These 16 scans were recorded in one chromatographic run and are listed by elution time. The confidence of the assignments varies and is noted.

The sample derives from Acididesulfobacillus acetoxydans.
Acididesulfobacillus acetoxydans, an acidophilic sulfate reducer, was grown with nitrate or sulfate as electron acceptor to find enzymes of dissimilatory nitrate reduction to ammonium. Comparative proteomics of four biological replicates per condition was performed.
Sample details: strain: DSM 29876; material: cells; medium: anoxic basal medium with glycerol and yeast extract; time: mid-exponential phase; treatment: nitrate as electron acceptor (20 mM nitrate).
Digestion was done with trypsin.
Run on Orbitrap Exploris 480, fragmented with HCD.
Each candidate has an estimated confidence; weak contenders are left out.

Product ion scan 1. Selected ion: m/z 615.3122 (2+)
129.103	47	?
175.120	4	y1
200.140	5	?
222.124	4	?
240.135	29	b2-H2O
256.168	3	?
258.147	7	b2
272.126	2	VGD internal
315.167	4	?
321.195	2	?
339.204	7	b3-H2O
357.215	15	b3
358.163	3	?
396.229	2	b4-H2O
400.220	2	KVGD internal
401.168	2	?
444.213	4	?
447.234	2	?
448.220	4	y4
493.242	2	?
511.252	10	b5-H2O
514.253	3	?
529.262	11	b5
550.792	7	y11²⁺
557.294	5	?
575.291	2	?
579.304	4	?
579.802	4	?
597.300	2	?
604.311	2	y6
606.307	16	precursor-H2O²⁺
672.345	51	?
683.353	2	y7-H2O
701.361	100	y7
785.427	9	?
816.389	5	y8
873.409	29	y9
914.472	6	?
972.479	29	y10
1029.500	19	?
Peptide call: EKVGDPGVSGER (confidence 99%)
Molecular formula: C50H84N16O20
Theoretical neutral mass: 1228.6048 Da

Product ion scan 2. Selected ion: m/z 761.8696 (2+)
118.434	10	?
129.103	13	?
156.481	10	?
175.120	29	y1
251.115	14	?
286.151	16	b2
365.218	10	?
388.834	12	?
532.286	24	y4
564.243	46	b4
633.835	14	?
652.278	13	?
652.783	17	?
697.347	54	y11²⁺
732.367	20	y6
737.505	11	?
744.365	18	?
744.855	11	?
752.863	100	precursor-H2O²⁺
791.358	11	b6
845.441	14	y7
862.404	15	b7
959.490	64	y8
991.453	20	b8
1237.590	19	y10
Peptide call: ERYDNLAEQTQR (confidence 99%)
Molecular formula: C62H99N21O24
Theoretical neutral mass: 1521.7172 Da

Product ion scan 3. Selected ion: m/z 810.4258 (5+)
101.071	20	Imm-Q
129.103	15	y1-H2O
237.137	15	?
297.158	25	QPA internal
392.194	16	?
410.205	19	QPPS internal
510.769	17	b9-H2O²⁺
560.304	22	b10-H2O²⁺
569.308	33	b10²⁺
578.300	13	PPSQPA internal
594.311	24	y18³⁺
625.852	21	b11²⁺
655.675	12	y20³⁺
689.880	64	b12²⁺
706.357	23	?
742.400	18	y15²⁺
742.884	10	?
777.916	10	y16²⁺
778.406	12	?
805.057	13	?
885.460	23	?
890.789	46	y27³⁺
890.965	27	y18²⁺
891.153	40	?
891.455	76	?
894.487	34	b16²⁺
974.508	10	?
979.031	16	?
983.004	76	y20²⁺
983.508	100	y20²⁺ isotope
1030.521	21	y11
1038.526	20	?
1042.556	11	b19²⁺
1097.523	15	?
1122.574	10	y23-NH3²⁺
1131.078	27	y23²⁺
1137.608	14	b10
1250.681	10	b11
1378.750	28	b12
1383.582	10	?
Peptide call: KNPHPVTYTVIQPPSQPAQPSPEAPVKEPSPTAQASSGK (confidence 90%)
Molecular formula: C179H283N49O58
Theoretical neutral mass: 4047.0702 Da

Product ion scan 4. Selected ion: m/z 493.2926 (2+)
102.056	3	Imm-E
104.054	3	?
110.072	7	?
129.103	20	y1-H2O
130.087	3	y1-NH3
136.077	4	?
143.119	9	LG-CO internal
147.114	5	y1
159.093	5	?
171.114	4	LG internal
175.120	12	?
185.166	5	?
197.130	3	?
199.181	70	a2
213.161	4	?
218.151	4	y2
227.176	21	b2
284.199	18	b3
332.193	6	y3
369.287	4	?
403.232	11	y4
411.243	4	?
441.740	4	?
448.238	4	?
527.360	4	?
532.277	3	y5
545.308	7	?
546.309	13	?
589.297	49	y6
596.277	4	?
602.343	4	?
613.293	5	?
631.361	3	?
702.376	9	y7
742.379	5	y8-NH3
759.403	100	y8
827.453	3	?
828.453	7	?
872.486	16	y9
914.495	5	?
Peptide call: LLGIGEANAK (confidence 99%)
Molecular formula: C43H76N12O14
Theoretical neutral mass: 984.5604 Da

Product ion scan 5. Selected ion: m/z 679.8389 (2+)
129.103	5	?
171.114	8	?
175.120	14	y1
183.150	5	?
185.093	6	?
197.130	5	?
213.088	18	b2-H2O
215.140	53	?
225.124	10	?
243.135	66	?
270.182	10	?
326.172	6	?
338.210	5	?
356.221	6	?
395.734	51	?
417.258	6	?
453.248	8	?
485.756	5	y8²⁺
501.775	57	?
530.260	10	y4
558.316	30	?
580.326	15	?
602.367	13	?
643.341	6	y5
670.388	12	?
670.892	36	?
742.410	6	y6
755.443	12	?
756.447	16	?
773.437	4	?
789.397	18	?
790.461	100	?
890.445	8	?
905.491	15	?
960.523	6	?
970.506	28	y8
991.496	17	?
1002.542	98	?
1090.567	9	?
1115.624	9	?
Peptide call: ETGTPMVLPEER (confidence 90%)
Molecular formula: C57H95N15O21S
Theoretical neutral mass: 1357.6548 Da
Further peaks fit a co-eluting peptide: EILPDPIYKNR/2 at m/z 679.38, with b2 243.135, b3 356.221, y3 417.258, y4 580.326, y6 790.461, y7 905.491, y8 1002.542, y9 1115.624

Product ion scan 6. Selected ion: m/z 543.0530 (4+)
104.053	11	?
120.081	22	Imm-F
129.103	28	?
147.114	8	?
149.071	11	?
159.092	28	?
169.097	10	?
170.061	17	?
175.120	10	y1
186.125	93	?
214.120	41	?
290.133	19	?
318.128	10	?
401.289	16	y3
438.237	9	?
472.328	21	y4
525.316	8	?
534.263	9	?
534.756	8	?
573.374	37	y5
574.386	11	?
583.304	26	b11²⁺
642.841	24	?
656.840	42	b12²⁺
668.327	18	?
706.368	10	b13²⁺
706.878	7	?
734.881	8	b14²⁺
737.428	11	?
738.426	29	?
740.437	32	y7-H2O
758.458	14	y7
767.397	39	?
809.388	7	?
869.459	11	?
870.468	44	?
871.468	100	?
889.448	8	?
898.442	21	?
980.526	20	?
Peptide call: LDKPSRPQGEGFVGQTALLR (confidence 90%)
Molecular formula: C95H157N29O29
Theoretical neutral mass: 2168.1702 Da

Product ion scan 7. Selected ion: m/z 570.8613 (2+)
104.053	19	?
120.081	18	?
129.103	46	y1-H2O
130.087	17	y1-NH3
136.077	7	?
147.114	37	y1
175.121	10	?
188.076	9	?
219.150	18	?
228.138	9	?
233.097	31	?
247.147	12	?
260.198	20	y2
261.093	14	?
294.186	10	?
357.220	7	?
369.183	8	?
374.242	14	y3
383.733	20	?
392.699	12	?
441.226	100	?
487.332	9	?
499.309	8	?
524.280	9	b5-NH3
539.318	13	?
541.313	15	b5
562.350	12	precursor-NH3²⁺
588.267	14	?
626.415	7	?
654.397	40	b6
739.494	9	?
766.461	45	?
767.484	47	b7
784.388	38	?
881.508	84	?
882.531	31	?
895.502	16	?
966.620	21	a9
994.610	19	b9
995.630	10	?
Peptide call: GREVVLLNLK (confidence 99%)
Molecular formula: C51H93N15O14
Theoretical neutral mass: 1139.7026 Da

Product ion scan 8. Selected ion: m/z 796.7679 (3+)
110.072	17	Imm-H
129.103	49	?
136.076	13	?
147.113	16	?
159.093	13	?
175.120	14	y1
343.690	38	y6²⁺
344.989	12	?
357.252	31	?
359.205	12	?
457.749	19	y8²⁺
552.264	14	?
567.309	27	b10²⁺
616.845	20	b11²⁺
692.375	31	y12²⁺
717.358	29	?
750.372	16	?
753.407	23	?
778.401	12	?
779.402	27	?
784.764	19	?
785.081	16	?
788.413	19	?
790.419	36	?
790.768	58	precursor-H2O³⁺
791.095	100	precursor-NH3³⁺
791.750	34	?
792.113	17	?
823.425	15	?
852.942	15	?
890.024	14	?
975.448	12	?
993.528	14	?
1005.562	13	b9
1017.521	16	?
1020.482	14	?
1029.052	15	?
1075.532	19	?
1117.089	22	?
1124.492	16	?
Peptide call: RAIHALVEDQVLEVEPGRNSR (confidence 90%)
Molecular formula: C101H170N34O33
Theoretical neutral mass: 2387.2670 Da

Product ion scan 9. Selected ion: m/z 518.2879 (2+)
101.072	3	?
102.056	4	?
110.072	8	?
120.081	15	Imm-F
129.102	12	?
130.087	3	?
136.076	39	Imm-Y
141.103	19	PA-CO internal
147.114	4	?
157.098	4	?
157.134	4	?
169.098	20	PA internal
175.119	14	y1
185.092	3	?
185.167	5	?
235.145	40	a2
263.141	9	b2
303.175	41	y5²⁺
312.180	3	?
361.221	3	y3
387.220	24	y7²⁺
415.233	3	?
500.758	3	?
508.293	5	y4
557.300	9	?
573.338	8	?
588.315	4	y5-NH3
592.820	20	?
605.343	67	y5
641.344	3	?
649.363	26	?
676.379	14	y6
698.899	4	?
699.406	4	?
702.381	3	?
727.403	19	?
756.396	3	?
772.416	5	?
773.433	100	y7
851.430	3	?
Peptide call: VYPAPFSVR (confidence 99%)
Molecular formula: C50H74N12O12
Theoretical neutral mass: 1034.5549 Da

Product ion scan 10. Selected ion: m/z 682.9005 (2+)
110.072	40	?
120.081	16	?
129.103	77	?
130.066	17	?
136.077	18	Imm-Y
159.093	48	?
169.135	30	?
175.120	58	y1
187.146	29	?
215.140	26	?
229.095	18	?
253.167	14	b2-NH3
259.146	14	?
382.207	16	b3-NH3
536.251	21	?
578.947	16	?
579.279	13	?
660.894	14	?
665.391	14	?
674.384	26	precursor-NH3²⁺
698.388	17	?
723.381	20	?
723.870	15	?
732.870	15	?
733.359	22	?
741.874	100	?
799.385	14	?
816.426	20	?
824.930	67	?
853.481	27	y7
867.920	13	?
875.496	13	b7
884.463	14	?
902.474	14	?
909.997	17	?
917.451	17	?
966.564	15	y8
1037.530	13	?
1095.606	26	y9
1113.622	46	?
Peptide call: LREISYLTLTR (confidence 99%)
Molecular formula: C61H105N17O18
Theoretical neutral mass: 1363.7823 Da

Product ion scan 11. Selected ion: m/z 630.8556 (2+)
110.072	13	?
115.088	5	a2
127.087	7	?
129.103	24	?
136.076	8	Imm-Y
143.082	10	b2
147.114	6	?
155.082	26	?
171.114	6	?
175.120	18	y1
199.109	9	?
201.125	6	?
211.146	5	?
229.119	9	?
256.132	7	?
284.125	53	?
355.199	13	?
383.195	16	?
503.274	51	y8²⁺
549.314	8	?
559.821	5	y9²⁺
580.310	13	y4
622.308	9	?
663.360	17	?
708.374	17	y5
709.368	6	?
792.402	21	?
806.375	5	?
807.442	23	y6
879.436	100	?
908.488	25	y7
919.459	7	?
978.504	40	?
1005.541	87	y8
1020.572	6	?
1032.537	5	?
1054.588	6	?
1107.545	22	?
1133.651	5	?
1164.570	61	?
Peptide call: AALPTVQYLER (confidence 99%)
Molecular formula: C57H93N15O17
Theoretical neutral mass: 1259.6874 Da

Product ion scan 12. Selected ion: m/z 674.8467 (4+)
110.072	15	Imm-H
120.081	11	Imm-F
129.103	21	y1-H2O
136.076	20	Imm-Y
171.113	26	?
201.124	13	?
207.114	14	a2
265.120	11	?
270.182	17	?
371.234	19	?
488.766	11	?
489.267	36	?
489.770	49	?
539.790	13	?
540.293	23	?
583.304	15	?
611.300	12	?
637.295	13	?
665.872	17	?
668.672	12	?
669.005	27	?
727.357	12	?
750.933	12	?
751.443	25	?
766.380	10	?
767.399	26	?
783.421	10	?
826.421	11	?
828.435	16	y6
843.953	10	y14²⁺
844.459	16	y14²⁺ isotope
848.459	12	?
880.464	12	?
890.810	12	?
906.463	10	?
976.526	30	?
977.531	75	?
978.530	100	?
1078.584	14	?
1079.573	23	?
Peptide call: SFLHSTSHLASEKTQTLSQYFRK (confidence 60%)

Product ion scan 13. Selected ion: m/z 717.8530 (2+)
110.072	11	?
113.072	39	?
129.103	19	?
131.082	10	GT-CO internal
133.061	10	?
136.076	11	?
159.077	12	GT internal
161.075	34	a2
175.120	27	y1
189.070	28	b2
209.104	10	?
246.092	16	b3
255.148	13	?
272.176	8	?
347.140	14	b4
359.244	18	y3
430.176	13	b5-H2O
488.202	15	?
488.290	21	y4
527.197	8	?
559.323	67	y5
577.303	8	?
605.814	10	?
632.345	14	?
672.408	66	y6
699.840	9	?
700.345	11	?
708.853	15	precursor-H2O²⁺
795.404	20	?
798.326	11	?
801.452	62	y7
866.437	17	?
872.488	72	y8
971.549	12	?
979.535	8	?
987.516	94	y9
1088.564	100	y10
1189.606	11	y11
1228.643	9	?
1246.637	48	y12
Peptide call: GMGTTDAEIAEALR (confidence 99%)
Molecular formula: C58H99N17O23S
Theoretical neutral mass: 1433.6820 Da

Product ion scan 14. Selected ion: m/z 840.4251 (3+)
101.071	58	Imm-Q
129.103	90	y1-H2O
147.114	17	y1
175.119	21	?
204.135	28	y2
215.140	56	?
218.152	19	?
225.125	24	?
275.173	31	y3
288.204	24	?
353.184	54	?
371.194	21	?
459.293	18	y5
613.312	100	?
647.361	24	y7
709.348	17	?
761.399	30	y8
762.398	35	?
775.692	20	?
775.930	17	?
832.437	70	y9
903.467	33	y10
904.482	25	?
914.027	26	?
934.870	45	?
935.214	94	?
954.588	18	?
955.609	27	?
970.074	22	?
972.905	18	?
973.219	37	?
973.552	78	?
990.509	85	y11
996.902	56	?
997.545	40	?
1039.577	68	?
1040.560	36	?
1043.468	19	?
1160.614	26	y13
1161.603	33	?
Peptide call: KTPGVDMSTGSLGQGLSAANGMALAGK (confidence 90%)
Molecular formula: C104H179N31O37S2
Theoretical neutral mass: 2518.2520 Da

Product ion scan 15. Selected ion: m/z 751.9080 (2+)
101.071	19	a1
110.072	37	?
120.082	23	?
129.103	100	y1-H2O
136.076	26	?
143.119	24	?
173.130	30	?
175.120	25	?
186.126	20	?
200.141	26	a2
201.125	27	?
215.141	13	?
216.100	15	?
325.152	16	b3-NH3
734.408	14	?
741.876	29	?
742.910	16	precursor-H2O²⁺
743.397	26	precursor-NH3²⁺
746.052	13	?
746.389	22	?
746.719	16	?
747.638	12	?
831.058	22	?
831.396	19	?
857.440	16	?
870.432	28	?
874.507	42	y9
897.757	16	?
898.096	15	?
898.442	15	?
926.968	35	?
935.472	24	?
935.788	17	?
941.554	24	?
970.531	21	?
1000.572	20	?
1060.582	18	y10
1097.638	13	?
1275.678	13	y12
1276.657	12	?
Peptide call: QVNTWGATLNASIK (confidence 60%)

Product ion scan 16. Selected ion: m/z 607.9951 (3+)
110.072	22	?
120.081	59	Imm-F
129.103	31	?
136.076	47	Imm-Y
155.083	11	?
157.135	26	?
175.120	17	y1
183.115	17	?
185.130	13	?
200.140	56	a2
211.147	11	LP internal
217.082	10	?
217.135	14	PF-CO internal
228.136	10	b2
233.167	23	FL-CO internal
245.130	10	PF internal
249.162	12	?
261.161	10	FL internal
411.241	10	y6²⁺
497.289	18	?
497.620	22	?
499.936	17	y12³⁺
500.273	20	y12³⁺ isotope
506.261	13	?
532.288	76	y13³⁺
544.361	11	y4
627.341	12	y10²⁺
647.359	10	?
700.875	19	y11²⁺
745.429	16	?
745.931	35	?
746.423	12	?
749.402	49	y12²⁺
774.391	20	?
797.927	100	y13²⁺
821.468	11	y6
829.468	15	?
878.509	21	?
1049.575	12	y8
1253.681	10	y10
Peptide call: NLPPFGFLDYNKLQR (confidence 99%)
Molecular formula: C86H128N22O22
Theoretical neutral mass: 1820.9574 Da